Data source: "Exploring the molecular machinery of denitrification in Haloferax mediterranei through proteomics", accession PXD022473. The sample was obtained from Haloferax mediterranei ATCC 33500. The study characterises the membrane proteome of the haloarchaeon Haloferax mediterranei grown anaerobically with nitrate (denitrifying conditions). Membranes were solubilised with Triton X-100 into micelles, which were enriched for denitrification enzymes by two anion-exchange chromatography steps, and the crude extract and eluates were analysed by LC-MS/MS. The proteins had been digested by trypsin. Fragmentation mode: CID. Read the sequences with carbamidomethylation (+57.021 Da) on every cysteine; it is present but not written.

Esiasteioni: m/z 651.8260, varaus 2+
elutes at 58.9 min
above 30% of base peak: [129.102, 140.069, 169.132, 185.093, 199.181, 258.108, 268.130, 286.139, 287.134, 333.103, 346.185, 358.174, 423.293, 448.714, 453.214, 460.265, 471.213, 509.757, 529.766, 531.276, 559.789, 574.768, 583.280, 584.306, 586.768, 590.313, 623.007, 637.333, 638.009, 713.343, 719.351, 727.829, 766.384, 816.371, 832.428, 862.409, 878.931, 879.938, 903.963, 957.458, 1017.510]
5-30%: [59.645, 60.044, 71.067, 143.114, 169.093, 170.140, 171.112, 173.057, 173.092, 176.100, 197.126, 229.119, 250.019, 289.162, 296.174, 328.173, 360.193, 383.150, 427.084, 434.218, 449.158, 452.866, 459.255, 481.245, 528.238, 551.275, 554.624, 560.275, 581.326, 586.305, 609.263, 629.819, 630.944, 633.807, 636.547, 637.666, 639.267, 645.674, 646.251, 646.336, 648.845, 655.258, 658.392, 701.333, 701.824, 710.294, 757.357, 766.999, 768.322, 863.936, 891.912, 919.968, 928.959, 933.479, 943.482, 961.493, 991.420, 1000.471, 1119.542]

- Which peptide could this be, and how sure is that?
  (ac)-AATGQIEMLGNR
Certainty: 99%

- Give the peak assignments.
  y6	719.35
b3	286.14
y3	346.19
b3-H2O	268.13
b2	185.09
y9	1017.51
b7	713.34
y5	590.31
b6	584.31
y7	832.43
b5	471.21
b5-H2O	453.21
b9	957.46
int. ATGQ	358.17
int. TGQ	287.13
y10++	559.79
y8-NH3	943.48
y10-NH3++	551.28
y2	289.16
y6-H2O	701.33
y3-H2O	328.17
y9-NH3	1000.47
y11-H2O++	586.31

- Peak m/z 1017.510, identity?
  m/z 1017.510, ion y9, the last 9 residues (GQIEMLGNR), charge 1+.

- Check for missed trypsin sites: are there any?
  None were missed.